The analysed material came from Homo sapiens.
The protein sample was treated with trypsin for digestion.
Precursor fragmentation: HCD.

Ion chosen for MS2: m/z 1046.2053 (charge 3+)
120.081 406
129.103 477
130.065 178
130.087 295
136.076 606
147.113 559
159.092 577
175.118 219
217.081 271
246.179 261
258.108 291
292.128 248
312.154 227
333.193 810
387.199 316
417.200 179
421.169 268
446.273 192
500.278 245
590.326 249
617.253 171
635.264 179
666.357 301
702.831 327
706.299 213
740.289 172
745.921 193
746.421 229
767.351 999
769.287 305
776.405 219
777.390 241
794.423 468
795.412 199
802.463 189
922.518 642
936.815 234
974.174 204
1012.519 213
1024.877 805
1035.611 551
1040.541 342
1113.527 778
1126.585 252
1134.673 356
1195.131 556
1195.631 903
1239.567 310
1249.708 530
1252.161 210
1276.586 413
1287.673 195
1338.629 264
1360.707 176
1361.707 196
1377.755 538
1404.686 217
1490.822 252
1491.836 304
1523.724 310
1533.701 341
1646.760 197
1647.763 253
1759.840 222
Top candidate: DTLSM[Oxidation]AIHEVYQELIQDVLKQGYLWK
Conf.: high, 99%
PTMs: oxidation on M5; Elemental formula: C143H222N34O43S; Error: -0.3 ppm; Observed mass: 3135.594 Da; Residues the ladder does not order: D1-T2, L3-S4, M5-A6, E9-V10, G22-Y23
Matched peaks:
147.113 y(1)
333.193 y(2)
446.273 y(3)
666.357 y(5)
794.423 y(6)
922.518 y(7)
1035.611 y(8)
1134.673 y(9)
1249.708 y(10)
1377.755 y(11)
1490.822 y(12)
745.921 y(12)^2
802.463 y(13)^2
1126.585 y(18)^2
1195.131 y(19)^2
1360.707 y(22)^2
217.081 b(2)
417.200 b(4)
635.264 b(6)
1113.527 b(10)
1276.586 b(11)
702.831 b(12)^2
1533.701 b(13)
767.351 b(13)^2
1646.760 b(14)
1759.840 b(15)
129.103 y(1)-H2O
130.087 y(1)-NH3
777.390 y(6)-NH3
312.154 b(3)-H2O
617.253 b(6)-H2O
1024.877 precursor-CH4SO^3
1040.541 precursor-NH3^3
258.108 QE internal
292.128 YQ internal
421.169 YQE internal
136.076 Imm-Y
159.092 Imm-W
746.421 y(12)^2+i
1195.631 y(19)^2+i
1491.836 y(12)+i
1647.763 b(14)+i